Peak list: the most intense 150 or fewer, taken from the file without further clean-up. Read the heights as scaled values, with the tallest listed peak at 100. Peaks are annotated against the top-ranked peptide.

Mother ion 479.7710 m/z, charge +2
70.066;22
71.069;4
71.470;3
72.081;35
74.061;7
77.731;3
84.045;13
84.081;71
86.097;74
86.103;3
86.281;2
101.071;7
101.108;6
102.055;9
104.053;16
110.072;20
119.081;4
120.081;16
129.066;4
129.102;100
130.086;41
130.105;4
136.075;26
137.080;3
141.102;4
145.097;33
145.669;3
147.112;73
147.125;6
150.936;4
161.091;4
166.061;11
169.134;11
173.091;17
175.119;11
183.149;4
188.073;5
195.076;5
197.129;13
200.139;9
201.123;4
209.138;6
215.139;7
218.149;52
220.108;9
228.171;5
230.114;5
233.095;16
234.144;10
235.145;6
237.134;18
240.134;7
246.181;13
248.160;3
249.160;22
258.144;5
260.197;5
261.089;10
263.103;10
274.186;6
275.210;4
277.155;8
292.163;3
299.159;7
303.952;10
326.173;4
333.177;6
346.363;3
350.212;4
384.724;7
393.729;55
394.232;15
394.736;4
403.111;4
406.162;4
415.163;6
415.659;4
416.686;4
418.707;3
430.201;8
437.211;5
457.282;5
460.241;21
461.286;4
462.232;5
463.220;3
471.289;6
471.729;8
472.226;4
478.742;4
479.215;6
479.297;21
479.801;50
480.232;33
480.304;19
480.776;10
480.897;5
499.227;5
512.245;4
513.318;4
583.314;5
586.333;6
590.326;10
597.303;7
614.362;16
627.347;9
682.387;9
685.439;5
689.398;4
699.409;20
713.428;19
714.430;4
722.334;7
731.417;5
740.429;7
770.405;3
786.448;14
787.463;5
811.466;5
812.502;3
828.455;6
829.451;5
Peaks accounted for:
147.112,y1
275.210,y2
461.286,y3
590.326,y4
689.398,y5
786.448,y6
393.729,y6²⁺
173.091,b2
129.102,y1-H2O
130.086,y1-NH3
384.724,y6-H2O²⁺
74.061,a1
145.097,a2
326.173,internal PVE
512.245,internal PVEW
70.066,imm. P
72.081,imm. V
84.045,imm. E-H2O
84.081,imm. K-NH3
101.108,imm. K
102.055,imm. E
71.069,imm. P+i
130.105,y1-H2O+i
394.232,y6²⁺+i
394.736,y6²⁺+2i
Putative peptide: TAPVEWKK 99%
Formula: C45H71N11O12 | Error: -1.0 ppm | Explained intensity: 38% | Taxon: Mus musculus | Measured neutral mass: 957.527 Da

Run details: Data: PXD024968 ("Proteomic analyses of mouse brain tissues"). The sample originates from Mus musculus. Digestion was done with trypsin. Instrument: Q Exactive HF; fragmentation: HCD.